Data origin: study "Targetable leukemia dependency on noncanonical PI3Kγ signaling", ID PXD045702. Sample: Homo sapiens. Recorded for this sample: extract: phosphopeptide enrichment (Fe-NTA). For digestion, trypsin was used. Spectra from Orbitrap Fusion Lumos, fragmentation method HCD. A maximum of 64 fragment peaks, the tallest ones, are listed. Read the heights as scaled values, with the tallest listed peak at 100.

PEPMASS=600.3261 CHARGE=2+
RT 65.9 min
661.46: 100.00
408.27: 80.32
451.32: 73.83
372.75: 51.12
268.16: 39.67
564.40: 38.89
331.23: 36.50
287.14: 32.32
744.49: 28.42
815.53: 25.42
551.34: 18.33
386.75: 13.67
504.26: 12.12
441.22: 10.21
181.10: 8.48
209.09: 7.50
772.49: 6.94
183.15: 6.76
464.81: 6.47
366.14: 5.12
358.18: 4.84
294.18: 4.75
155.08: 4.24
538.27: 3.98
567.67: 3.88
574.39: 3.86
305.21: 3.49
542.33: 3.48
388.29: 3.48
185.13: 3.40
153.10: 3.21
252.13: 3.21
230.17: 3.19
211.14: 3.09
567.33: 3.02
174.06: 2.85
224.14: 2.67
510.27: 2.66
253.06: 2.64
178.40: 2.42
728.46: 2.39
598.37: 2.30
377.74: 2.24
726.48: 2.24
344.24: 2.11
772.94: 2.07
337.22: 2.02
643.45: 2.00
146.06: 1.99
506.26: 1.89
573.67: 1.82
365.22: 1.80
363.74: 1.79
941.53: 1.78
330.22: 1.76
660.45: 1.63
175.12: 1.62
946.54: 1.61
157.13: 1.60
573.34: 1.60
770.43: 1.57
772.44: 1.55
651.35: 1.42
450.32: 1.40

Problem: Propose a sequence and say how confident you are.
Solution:
1) [Acetyl]-MIAT[Phospho]PLK[TMTpro] (99%)

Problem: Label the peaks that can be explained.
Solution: 146.06 [a1] | 157.13 [int(IA-CO)] | 174.06 [b1] | 183.15 [int(PL-CO)] | 185.13 [int(IA)] | 211.14 [int(PL)] | 253.06 [int(AT[Phospho])] | 287.14 [b2] | 305.21 [whole tag] | 358.18 [b3] | 366.14 [int(IAT[Phospho])] | 372.75 [y4-H3PO4^2] | 408.27 [y5-H3PO4^2] | 441.22 [b4-H3PO4] | 451.32 [y1] | 464.81 [y6-H3PO4^2] | 538.27 [b5-H3PO4] | 551.34 [p-H3PO4^2] | 564.40 [y2] | 643.45 [y3-H2O] | 651.35 [b6-H3PO4] | 661.46 [y3] | 744.49 [y4-H3PO4] | 815.53 [y5-H3PO4]